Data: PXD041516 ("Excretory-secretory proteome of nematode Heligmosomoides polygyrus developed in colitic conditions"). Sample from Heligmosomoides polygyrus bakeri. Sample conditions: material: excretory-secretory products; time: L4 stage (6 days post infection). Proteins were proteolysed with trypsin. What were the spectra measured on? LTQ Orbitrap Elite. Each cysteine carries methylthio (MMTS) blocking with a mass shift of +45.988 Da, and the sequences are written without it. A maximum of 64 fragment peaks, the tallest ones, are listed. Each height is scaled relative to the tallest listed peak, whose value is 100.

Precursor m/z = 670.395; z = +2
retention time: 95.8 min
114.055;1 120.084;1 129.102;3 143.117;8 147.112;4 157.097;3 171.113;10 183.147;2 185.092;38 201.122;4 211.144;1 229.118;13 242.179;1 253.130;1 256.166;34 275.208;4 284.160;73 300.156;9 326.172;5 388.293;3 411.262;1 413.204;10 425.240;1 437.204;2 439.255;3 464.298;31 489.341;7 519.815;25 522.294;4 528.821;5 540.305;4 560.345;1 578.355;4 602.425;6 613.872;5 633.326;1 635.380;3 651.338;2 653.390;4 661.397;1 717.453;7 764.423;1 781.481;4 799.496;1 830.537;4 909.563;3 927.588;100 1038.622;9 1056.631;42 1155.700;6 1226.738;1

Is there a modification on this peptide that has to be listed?
Yes, the following: acetylation on the N-terminus.

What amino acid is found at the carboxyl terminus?
Lysine (K).

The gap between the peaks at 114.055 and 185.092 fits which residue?
Between the peaks lies a gap of 71.037, matching alanine (A), for which the residue mass is 71.037.

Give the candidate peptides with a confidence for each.
[Acetyl]-AAVEPIDITLKK [near certain]

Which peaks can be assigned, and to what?
147.112,y_1
275.208,y_2
388.293,y_3
489.341,y_4
602.425,y_5
717.453,y_6
830.537,y_7
927.588,y_8
464.298,y_8^2
1056.631,y_9
528.821,y_9^2
1155.700,y_10
578.355,y_10^2
1226.738,y_11
613.872,y_11^2
114.055,b_1
185.092,b_2
284.160,b_3
413.204,b_4
129.102,y_1-18
1038.622,y_9-18
519.815,y_9-18^2
157.097,a_2
256.166,a_3
661.397,parent-18^2
143.117,internal AV-28
171.113,internal AV
201.122,internal VE-28
211.144,internal PI
229.118,internal VE
300.156,internal AVE
326.172,internal VEP
439.255,internal VEPI
540.305,internal PIDIT
653.390,internal PIDITL

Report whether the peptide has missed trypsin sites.
1 missed: after K11.

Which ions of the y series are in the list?
y1, y2, y3, y4, y5, y6, y7, y8, y9, y10 and y11.

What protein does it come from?
peptidylprolyl isomerase (HPBE_LOCUS21151, A0A3P8FXN5), residues 2 to 13.